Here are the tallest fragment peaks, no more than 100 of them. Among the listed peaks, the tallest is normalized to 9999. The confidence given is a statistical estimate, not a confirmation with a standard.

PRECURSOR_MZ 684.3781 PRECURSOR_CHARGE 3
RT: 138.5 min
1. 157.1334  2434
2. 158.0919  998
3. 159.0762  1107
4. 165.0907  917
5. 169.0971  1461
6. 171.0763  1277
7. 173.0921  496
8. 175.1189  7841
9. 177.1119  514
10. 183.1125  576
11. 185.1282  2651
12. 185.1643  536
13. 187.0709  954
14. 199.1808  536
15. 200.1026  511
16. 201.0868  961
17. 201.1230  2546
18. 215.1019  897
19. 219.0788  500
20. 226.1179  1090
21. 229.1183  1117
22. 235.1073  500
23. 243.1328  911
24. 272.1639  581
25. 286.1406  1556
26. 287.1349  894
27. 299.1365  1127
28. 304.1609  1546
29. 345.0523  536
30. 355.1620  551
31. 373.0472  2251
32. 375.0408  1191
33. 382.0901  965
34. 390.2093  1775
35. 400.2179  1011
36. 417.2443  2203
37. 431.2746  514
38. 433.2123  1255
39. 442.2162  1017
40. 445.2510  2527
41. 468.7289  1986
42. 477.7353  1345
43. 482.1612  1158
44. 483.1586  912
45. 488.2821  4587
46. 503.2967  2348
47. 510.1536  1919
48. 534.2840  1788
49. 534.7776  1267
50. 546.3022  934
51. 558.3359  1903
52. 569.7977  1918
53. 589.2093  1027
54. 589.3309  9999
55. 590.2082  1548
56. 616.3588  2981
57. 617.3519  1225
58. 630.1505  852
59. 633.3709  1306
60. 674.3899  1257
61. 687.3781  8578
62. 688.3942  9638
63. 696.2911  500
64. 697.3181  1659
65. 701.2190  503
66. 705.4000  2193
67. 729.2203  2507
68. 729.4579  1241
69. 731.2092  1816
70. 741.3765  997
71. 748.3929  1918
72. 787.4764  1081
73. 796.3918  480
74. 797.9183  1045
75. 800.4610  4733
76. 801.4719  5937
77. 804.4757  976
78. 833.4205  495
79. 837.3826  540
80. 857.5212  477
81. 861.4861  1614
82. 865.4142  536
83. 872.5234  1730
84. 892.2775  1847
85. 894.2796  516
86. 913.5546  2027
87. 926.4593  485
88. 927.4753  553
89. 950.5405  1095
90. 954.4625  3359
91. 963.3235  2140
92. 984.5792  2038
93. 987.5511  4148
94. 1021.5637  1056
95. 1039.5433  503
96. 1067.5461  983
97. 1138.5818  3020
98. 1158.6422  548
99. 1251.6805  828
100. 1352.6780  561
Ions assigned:
158.0919 → y1-NH3
159.0762 → a2
175.1189 → y1
187.0709 → b2
226.1179 → int. PGA
287.1349 → y2-NH3
304.1609 → y2
355.1620 → int. PGAE
400.2179 → y3-NH3
417.2443 → y3
433.2123 → b9-H2O^2
442.2162 → b9^2
468.7289 → b10-H2O^2
477.7353 → b10^2
488.2821 → y4
569.7977 → b12^2
687.3781 → y6
697.3181 → b7
796.3918 → b8
800.4610 → y7
865.4142 → b9-H2O
954.4625 → b10
984.5792 → y9
1067.5461 → b11
1138.5818 → b12
Call: ADRPGAEVSALALLAQALER
Estimated probability: 99%
Alternative assignments: -
Bond coverage: 13 of 19
Species: Ruegeria pomeroyi
Precursor neutral mass: 2050.112 Da
Likely interfering peptide: TGSAYYAPATSAIEMAEAYLKDQKR, 4+, precursor 684.59. Ions: y3 431.2746, y4 546.3022, y5 674.3899, y6 787.4764, y7 950.5405

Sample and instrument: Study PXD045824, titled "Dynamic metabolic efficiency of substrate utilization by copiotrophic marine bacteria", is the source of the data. Organisms in this study: Alteromonas macleodii and Ruegeria pomeroyi DSS-3. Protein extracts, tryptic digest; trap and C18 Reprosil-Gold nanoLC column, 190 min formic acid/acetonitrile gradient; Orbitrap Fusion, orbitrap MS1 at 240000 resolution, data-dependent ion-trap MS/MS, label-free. Recorded for this sample: strain: DSS-3; material: cells; medium: acetate. Digestion protease: trypsin. Source instrument: Orbitrap Fusion.